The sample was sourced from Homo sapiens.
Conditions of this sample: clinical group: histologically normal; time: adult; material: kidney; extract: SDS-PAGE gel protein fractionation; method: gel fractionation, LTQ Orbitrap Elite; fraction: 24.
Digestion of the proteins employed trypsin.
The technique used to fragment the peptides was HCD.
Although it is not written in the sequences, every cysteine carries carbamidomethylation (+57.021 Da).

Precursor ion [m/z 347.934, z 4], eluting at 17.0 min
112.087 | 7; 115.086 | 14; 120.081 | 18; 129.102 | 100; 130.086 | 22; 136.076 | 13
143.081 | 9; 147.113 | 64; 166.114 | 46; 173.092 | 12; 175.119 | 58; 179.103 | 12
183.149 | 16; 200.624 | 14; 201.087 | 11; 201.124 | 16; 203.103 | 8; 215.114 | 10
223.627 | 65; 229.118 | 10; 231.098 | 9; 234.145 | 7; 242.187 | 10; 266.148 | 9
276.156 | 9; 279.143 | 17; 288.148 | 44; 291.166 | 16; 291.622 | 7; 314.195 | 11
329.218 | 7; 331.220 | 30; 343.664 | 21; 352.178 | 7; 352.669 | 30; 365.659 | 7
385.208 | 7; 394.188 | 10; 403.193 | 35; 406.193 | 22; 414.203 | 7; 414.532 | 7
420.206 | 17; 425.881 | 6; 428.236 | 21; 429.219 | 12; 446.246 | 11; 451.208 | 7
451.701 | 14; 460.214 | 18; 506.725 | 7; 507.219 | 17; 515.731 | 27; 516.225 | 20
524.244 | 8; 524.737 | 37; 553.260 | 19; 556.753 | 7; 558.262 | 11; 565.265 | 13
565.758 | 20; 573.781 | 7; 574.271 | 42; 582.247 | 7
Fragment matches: 112.087 (imm(R-NH3)) | 166.114 (y2++) | 175.119 (y1+) | 201.124 (VE-CO internal) | 203.103 (TE-CO internal) | 215.114 (y3-NH3++) | 223.627 (y3++) | 229.118 (VE internal) | 231.098 (TE internal) | 242.187 (b2+) | 279.143 (y4-H2O++) | 288.148 (y4++) | 314.195 (y2-NH3+) | 331.220 (y2+) | 343.664 (y5-H2O++) | 352.669 (y5++) | 394.188 (y6-H2O++) | 403.193 (y6++) | 425.881 (y10+++) | 428.236 (y3-H2O+) | 429.219 (y3-NH3+) | 446.246 (y3+) | 451.208 (y7-H2O++) | 451.701 (y7-NH3++) | 460.214 (y7++) | 515.731 (y8-H2O++) | 516.225 (y8-NH3++) | 524.737 (y8++) | 558.262 (y4-NH3+) | 565.265 (y9-H2O++) | 565.758 (y9-NH3++) | 574.271 (y9++)
Candidates, best first:
* IKVENTEEN(+0.98)RR - 0.99
Calculated mass: 1387.7056 Da
Bonds covered: 10 of 10
Protein's organism: Homo sapiens
Stretches of unproven order: none